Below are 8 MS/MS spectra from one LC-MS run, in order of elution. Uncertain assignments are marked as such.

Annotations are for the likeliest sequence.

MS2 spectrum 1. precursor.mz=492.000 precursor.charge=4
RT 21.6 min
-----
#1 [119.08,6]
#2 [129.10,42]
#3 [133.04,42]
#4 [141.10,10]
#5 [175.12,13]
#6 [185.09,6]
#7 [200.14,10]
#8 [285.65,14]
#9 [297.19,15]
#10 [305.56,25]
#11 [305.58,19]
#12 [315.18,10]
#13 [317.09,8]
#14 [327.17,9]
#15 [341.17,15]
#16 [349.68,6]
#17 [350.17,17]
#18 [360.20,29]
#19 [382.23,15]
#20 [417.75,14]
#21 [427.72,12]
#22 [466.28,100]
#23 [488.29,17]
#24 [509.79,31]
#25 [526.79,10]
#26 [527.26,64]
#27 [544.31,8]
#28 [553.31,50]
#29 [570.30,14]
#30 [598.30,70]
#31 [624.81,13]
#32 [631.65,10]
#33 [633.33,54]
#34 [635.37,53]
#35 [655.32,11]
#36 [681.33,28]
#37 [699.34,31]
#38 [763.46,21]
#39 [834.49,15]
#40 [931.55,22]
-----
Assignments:
y1 +R	175.12
y3 +GQ	360.20
y4 +K	488.29
y5 +F	635.37
y6 +K	763.46
y6²⁺	382.23
y7 +A	834.49
y7²⁺	417.75
y8 +P	931.55
y8²⁺	466.28
y9²⁺ +S	509.79
y10²⁺ +S	553.31
y11²⁺ +C[+57.0215]	633.33
y17³⁺	631.65
b3 +ASR	315.18
b5 +PD	527.26
b6 +A	598.30
b7 +T	699.34
b7²⁺	350.17
y10-H2O²⁺	544.31
y11-NH3²⁺	624.81
b7-H2O	681.33
b7-H2O²⁺	341.17
a6	570.30
internal-SP	185.09
internal-AK	200.14
internal-PAK	297.19
C(cam) immonium	133.04
Plausible peptides:
1) ASRPDATC[+57.0215]SSPAKFKGQR isolated at M+1 - 99%
Modifications: carbamidomethylation on C8
Chemical formula: C81H134N28O27S
Monoisotopic mass: 1962.9694 Da

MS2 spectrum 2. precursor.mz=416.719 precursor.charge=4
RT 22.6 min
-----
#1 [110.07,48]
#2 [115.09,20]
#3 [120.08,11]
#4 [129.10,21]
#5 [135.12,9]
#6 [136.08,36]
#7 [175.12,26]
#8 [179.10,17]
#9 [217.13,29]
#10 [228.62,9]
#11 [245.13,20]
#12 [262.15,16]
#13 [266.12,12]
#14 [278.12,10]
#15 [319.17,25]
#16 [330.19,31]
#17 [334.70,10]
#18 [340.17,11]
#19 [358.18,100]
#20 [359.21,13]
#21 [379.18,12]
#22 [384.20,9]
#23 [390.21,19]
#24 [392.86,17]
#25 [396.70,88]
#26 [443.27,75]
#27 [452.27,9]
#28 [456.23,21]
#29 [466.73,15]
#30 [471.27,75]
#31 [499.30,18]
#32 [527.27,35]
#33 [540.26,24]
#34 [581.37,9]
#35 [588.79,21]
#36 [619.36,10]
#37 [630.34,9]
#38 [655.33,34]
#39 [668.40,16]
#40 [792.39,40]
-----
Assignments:
y1 +R	175.12
y2 +S	262.15
y3 +G	319.17
y4 +H	456.23
y4²⁺	228.62
y5 +A	527.27
y6 +Q	655.33
y7 +H	792.39
y7²⁺	396.70
b4	358.18
b5 +L	471.27
y8-NH3²⁺	466.73
y9-NH3²⁺	540.26
y10-NH3²⁺	588.79
b4-H2O	340.17
a4	330.19
a5	443.27
internal-PF-CO	217.13
internal-PF	245.13
internal-HQ	266.12
H immonium	110.07
F immonium	120.08
Plausible peptides:
1) RGGSLPFR[+0.9840]HQAHGSR - 99%
Modifications: citrullination on R8
Chemical formula: C70H110N28O20
Monoisotopic mass: 1662.8451 Da

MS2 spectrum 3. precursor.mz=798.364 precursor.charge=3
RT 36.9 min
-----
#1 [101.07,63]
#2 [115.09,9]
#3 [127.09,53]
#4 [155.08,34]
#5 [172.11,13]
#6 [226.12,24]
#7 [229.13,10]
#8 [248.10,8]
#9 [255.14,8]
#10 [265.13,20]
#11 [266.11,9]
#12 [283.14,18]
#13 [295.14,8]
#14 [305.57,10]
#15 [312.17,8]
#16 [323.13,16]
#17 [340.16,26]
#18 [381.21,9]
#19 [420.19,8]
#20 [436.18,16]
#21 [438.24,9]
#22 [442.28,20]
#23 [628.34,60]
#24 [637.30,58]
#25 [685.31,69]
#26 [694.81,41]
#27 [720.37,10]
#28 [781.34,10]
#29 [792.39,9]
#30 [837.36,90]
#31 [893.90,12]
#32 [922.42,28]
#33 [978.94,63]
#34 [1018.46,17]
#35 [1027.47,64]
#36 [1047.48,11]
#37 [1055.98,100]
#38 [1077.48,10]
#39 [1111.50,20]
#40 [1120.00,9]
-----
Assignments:
y4	442.28
y6 +GE	628.34
y12²⁺	637.30
y13²⁺ +D	694.81
y16²⁺ +P[+15.9949]GD	837.36
y17²⁺ +L	893.90
y18²⁺ +G	922.42
y19²⁺ +P[+15.9949]	978.94
y20²⁺ +P	1027.47
y21²⁺ +G	1055.98
y22²⁺ +Q	1120.00
b2 +GP	155.08
b3 +Q	283.14
b4 +G	340.16
b8	720.37
y3-NH3	312.17
y20-H2O²⁺	1018.46
y22-NH3²⁺	1111.50
b3-H2O	265.13
b3-NH3	266.11
b4-NH3	323.13
b5-NH3	420.19
a2	127.09
a3	255.14
internal-PQ	226.12
internal-PP[+15.9949]GL	381.21
Q immonium	101.07
Plausible peptides:
1) GPQGPP[+15.9949]GLP[+15.9949]GDDGMRGEDGEIGPR - 40%
2) other - 60%

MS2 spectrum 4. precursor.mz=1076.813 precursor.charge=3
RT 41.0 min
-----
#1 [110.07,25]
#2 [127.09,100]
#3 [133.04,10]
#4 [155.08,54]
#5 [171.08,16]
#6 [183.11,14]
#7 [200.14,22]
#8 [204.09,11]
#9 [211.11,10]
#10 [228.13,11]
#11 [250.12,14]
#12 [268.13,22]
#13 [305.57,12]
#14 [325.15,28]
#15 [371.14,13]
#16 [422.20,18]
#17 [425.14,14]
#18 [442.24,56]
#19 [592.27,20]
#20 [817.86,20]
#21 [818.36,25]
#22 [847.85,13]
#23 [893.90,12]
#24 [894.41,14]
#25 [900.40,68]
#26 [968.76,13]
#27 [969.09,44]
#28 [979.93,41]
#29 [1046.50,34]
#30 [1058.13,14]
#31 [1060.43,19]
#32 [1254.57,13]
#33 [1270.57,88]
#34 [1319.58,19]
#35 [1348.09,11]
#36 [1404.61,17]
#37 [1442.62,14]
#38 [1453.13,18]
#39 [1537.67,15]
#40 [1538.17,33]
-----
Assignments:
y4	442.24
y8	900.40
y9 +C[+57.0215]	1060.43
y11 +PL	1270.57
y13 +GD	1442.62
y15²⁺ +HD	847.85
y30²⁺	1537.67
b2 +GP	155.08
b3 +P[+15.9949]	268.13
b4 +G	325.15
b5 +P	422.20
b7 +P[+15.9949]G	592.27
b19²⁺	893.90
b21²⁺ +GD	979.93
b3-H2O	250.12
a2	127.09
internal-P[+15.9949]G	171.08
internal-PP[+15.9949]-CO	183.11
internal-PP[+15.9949]	211.11
internal-C[+57.0215]PP[+15.9949]	371.14
internal-HDGD	425.14
H immonium	110.07
C(cam) immonium	133.04
b19²⁺ isotope	894.41
y30²⁺ isotope	1538.17
Plausible peptides:
1) GPP[+15.9949]GPP[+15.9949]GP[+15.9949]P[+15.9949]GPSGTIGFHDGDPLC[+57.0215]PNSC[+57.0215]PP[+15.9949]GR - 15%
2) GPP[+15.9949]GPP[+15.9949]GPP[+15.9949]GP[+15.9949]SGTIGFHDGDPLC[+57.0215]PNSC[+57.0215]PP[+15.9949]GR - 15%
3) other - 70%
The peaks do not settle the modification site.

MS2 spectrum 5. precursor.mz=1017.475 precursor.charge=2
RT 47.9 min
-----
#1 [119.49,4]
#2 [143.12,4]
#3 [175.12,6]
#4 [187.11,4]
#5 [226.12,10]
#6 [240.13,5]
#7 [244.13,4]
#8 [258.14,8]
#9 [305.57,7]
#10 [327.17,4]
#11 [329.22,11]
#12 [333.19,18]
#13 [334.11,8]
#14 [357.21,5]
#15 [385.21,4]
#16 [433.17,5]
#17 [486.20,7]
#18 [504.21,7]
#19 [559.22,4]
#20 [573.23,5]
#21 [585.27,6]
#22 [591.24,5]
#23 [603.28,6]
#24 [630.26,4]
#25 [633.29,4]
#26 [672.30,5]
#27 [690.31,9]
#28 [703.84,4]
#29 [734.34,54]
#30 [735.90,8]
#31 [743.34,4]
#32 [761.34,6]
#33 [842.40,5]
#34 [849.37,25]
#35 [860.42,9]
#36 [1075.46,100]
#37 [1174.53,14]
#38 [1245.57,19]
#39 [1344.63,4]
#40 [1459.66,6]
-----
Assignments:
y1 +R	175.12
y3 +SA	333.19
y6 +GQD	633.29
y7 +T	734.34
y8 +N[+0.9840]	849.37
y10 +PE	1075.46
y11 +V	1174.53
y12 +A	1245.57
y13 +V	1344.63
y14 +D	1459.66
b2 +VS	187.11
b3 +G	244.13
b4 +I	357.21
b7 +SMD	690.31
b9 +VA	860.42
b3-H2O	226.12
b7-H2O	672.30
b9-H2O	842.40
a4	329.22
internal-SGI-H2O	240.13
internal-SGI	258.14
internal-SMD	334.11
internal-DVAV	385.21
internal-SMDV	433.17
Plausible peptides:
1) VSGISMDVAVPEN[+0.9840]TGQDSAR - 99%
Modifications: deamidation on N13
Chemical formula: C82H136N24O34S
Monoisotopic mass: 2032.9371 Da

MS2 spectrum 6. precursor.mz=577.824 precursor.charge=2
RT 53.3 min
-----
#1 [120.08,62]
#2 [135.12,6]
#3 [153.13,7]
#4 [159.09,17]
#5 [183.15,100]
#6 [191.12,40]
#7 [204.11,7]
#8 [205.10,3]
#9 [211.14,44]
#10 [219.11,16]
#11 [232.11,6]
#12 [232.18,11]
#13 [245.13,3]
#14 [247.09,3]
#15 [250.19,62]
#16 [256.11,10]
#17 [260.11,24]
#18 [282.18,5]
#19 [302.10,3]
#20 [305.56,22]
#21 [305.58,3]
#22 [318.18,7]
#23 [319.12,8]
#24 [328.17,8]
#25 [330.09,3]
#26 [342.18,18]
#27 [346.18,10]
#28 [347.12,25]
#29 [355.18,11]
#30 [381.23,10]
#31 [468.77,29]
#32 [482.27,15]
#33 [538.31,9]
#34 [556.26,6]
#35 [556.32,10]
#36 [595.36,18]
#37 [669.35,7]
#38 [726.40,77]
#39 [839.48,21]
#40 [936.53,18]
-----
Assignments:
y1 +K[+6.0201]	153.13
y2 +P	250.19
y3 +M	381.23
y4 +T	482.27
y5 +I	595.36
y6 +M	726.40
y7 +I	839.48
y8 +P	936.53
y8²⁺	468.77
b2 +FA	219.11
y1-H2O	135.12
y2-H2O	232.18
a2	191.12
internal-PI-CO	183.15
internal-PI	211.14
internal-IM	245.13
internal-API	282.18
internal-MIT-H2O	328.17
internal-PIM	342.18
internal-MIT	346.18
internal-PIMIT	556.32
F immonium	120.08
Plausible peptides:
1) FAPIMITMPK[+6.0201] - 99%
Modifications: a heavy SILAC label on K10
Chemical formula: C48[13C]6H89N11O12S2
Monoisotopic mass: 1153.6335 Da

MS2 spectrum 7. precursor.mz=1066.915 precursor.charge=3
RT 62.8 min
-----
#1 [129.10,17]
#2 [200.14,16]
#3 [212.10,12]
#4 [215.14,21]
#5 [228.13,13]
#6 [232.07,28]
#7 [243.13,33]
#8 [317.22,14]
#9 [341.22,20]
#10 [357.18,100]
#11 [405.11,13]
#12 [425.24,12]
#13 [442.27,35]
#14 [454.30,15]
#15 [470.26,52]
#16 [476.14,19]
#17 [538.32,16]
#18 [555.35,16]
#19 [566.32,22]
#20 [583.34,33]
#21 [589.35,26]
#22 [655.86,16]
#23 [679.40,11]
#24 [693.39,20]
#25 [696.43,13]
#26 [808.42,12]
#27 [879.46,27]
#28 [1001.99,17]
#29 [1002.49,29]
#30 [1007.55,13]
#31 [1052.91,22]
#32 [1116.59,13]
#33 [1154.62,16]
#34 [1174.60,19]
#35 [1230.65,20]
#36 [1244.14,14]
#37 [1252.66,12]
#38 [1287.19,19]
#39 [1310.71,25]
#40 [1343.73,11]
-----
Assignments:
y3 +GLK	317.22
y6 +TFQ	693.39
y7 +D	808.42
y8 +A	879.46
y9 +K	1007.55
y10 +F	1154.62
y12 +GV	1310.71
y12²⁺	655.86
b2 +LE	243.13
b3 +N	357.18
b4 +L	470.26
b5 +L	583.34
b6 +L	696.43
y1-H2O	129.10
b5-NH3	566.32
b6-NH3	679.40
a2	215.14
a4	442.27
a5	555.35
internal-KA	200.14
internal-NL	228.13
internal-NLL	341.22
internal-NLLL	454.30
Plausible peptides:
1) LENLLLLDLQHNRLSDGVFKADTFQGLK isolated at M+1 - 80%
2) LENLLLLDLQHN[+0.9840]RLSDGVFKADTFQGLK - 5%
3) other - 15%
Either deamidation, or the instrument picked a heavier isotope.

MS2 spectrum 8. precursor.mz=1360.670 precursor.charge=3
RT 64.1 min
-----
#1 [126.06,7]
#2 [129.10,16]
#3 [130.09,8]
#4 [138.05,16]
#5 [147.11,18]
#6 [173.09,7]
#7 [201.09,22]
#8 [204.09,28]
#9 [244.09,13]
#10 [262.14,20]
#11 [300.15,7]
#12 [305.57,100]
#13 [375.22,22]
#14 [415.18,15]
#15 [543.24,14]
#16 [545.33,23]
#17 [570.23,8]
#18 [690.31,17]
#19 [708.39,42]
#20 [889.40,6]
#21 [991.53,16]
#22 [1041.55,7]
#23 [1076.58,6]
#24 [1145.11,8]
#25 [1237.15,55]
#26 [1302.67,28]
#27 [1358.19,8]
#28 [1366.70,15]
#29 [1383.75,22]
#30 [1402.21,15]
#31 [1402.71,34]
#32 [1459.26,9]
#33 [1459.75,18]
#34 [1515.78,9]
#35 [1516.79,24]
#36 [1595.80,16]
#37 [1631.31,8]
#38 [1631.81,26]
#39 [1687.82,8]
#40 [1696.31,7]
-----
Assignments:
y1 +K	147.11
y2 +D	262.14
y3 +L	375.22
y5 +GL	545.33
y6 +Y	708.39
y12	1383.75
y17²⁺	991.53
y19²⁺ +AV	1076.58
y20²⁺ +H	1145.11
y22²⁺ +PS	1237.15
y23²⁺ +M	1302.67
y24²⁺ +Q	1366.70
y25²⁺ +A	1402.21
y27²⁺ +NL	1515.78
y29²⁺ +AC[+57.0215]	1631.31
b2 +AE	201.09
b3 +V	300.15
b4 +D	415.18
b5 +Q	543.24
b6 +F	690.31
b8 +QA	889.40
y1-H2O	129.10
y1-NH3	130.09
y24-NH3²⁺	1358.19
a2	173.09
internal-DQ	244.09
y25²⁺ isotope	1402.71
y29²⁺ isotope	1631.81
Plausible peptides:
1) AEVDQFQAC[+57.0215]NLAQMPSHAVMVRPDTNIFTVYGLLDK isolated at M+1 - 98%
Modifications: carbamidomethylation on C9
Chemical formula: C179H280N48O55S3
Monoisotopic mass: 4077.9751 Da

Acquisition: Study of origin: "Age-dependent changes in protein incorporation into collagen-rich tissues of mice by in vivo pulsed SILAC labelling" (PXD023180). The sample material stems from Mus musculus. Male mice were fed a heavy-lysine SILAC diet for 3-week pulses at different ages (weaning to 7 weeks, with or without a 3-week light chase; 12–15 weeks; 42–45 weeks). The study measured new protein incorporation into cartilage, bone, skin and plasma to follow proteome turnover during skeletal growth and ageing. Recorded for this sample: treatment: pulsed SILAC heavy lysine diet. Protein digestion was performed with trypsin. Fragmentation = HCD.